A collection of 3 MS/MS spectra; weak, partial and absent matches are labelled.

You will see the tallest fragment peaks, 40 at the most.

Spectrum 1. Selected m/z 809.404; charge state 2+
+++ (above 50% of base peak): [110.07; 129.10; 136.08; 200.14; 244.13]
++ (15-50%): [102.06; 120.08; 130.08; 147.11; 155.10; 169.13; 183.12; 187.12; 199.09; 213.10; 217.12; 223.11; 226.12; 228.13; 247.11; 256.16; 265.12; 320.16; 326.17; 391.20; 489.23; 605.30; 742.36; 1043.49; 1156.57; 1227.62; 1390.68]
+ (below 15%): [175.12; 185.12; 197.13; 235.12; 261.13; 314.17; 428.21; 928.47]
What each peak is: 605.30 -> y5+, 742.36 -> y6+, 1043.49 -> y9+, 1156.57 -> y10+, 1390.68 -> y12+, 228.13 -> b2+, 391.20 -> b3+, 129.10 -> y1-H2O+, 200.14 -> a2+, 110.07 -> immonium H, 136.08 -> immonium Y
Sequences that fit:
* NLYALDSVHGWNTK, 99%

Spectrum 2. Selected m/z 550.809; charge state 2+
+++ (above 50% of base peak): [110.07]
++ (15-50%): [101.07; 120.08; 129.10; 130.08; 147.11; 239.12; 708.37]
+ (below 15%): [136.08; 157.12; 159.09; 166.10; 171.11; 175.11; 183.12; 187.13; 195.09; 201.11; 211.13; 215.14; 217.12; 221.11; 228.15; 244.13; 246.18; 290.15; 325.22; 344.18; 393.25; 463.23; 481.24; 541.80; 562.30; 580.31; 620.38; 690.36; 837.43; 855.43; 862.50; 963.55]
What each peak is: 147.11 -> y1+, 246.18 -> y2+, 393.25 -> y3+, 620.38 -> y5+, 862.50 -> y7+, 963.55 -> y8+, 239.12 -> b2+, 481.24 -> b4+, 580.31 -> b5+, 708.37 -> b6+, 855.43 -> b7+, 130.08 -> y1-NH3+, 221.11 -> b2-H2O+, 463.23 -> b4-H2O+, 562.30 -> b5-H2O+, 690.36 -> b6-H2O+, 837.43 -> b7-H2O+, 541.80 -> parent-H2O++, 215.14 -> internal-TL, 344.18 -> internal-TLE, 110.07 -> immonium H, 120.08 -> immonium F
Sequences that fit:
* HTLEVQFVK, 75%
* HTIEVQFVK, 25%
Leucine and isoleucine cannot be told apart here.

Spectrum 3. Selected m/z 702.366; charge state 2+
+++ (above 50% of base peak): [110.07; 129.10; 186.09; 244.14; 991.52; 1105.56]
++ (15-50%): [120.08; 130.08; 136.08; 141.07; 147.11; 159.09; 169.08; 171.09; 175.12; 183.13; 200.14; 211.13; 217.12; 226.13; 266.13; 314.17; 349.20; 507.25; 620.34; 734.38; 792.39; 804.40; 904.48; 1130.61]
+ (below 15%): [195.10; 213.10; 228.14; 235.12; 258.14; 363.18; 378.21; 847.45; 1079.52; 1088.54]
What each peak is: 175.12 -> y1+, 507.25 -> y5+, 620.34 -> y6+, 734.38 -> y7+, 847.45 -> y8+, 904.48 -> y9+, 991.52 -> y10+, 1105.56 -> y11+, 186.09 -> b2+, 244.14 -> y2-H2O+, 1088.54 -> y11-NH3+
Sequences that fit:
* ANLNSGLNIGTSSR, 99%

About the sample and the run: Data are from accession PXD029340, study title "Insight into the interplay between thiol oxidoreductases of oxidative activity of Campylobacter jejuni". The sample was taken from Campylobacter jejuni subsp. jejuni 81116. Recorded for this sample: strain: 81116; genome: CP000814; material: cells; extract: periplasmic proteins (osmotic shock, TCA precipitation); medium: BHI with 5% fetal bovine serum; time: 16-18 h; setting: microaerobic, 37 °C. Enzyme used for proteolysis: trypsin. Note that the instrument was Q Exactive.